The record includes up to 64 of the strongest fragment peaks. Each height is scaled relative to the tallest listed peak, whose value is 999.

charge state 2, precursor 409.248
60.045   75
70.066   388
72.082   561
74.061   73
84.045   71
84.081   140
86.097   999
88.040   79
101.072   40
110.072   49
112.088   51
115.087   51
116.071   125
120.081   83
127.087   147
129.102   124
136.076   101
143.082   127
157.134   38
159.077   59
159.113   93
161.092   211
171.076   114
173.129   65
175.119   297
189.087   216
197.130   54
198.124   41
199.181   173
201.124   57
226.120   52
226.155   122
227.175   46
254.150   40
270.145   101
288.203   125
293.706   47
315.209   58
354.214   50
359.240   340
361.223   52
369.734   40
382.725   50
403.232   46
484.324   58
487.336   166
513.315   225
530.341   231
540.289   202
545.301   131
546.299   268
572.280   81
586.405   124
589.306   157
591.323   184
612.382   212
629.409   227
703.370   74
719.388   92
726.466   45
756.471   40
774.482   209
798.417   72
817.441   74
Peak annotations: {"86.097": "imm. L/I", "72.082": "imm. V", "359.240": "y3", "175.119": "y1", "530.341": "y4", "629.409": "y5", "513.315": "y4-NH3", "189.087": "b2", "612.382": "y5-NH3", "161.092": "a2", "288.203": "y2", "171.076": "b2-H2O", "270.145": "b3-H2O", "60.045": "a1", "74.061": "imm. T", "173.129": "TV-CO internal", "315.209": "y5++", "201.124": "TV internal", "112.088": "imm. R-NH3"}
Interpretation: STVK[+43.0058]AIR, 85%; else STVK[+43.0058]ALR, 5%
I/L variants: identical fragment masses.
Mods: carbamylation on K4
Chemical formula: C34H64N12O11
Monoisotopic mass: 816.4818 Da
Intensity explained: 48%
Measured neutral mass: 816.481 Da

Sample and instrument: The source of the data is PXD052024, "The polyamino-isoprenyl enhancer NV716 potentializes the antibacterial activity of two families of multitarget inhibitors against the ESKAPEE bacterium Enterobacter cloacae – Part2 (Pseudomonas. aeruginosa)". The sample originates from Pseudomonas aeruginosa BWHPSA046. Conditions of this sample: strain: PAO1; material: total cell lysate; extract: streptavidin enrichment of desthiobiotin-clicked proteins. The digestion used trypsin. What were the spectra measured on? Q Exactive Plus. Multiply charged fragments may be listed at their singly charged m/z, since the data were charge-deconvoluted.